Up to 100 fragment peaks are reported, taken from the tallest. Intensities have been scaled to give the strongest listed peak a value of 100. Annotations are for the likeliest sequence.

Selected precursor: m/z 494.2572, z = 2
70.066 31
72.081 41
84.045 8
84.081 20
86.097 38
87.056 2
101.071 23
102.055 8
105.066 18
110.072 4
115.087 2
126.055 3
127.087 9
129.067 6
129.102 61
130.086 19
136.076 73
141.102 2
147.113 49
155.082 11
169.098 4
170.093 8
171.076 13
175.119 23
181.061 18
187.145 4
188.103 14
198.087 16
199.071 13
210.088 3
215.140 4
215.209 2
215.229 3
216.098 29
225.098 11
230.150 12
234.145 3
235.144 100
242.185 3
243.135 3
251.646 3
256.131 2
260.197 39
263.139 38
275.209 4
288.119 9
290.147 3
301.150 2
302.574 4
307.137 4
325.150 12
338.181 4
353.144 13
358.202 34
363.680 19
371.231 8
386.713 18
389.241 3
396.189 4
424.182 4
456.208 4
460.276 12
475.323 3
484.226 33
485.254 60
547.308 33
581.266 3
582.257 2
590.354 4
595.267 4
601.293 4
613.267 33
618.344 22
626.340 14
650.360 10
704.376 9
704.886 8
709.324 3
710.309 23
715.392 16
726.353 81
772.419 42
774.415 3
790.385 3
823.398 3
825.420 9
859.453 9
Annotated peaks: 147.113 -> y1 +K | 260.197 -> y2 +I | 389.241 -> y3 +E | 460.276 -> y4 +A | 547.308 -> y5 +S | 618.344 -> y6 +A | 715.392 -> y7 +P | 358.202 -> y7++ | 772.419 -> y8 +G | 386.713 -> y8++ | 859.453 -> y9 +S | 216.098 -> b2 +QS | 129.102 -> y1-H2O | 130.086 -> y1-NH3 | 242.185 -> y2-H2O | 371.231 -> y3-H2O | 198.087 -> b2-H2O | 199.071 -> b2-NH3 | 353.144 -> b4-NH3 | 424.182 -> b5-NH3 | 581.266 -> b7-H2O | 582.257 -> b7-NH3 | 710.309 -> b8-H2O | 823.398 -> b9-H2O | 101.071 -> a1 | 188.103 -> a2 | 485.254 -> precursor-H2O++ | 127.087 -> internal GP-CO | 141.102 -> internal PA-CO | 155.082 -> internal GP | 169.098 -> internal PA | 215.140 -> internal EI-CO | 243.135 -> internal EI | 256.131 -> internal PAS | 288.119 -> internal SAE | 456.208 -> internal PASAE | 70.066 -> Imm-P | 84.045 -> Imm-E-H2O | 84.081 -> Imm-K-NH3 | 86.097 -> Imm-L/I | 102.055 -> Imm-E
ID: QSGPASAEIK
ID confidence: 99%
Error: -3.5 ppm
Explained intensity: 52%
Bond coverage: 9 of 9
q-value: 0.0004
Probable second peptide in the scan: YVLEGHDR [z=2] - 175.119 -> y1 | 263.139 -> b2 | 290.147 -> y2 | 484.226 -> y4 | 613.267 -> y5 | 726.353 -> y6 | 825.420 -> y7

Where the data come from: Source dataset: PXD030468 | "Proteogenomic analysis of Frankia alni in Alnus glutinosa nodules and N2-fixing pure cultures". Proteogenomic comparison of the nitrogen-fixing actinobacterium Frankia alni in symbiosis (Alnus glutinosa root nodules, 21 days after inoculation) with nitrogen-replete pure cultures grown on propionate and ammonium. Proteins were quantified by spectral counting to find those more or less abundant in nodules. The sample: organism: Frankia alni; strain: ACN14a. Peptides were generated by digestion with trypsin. The experiment used Q Exactive HF as its mass spectrometer.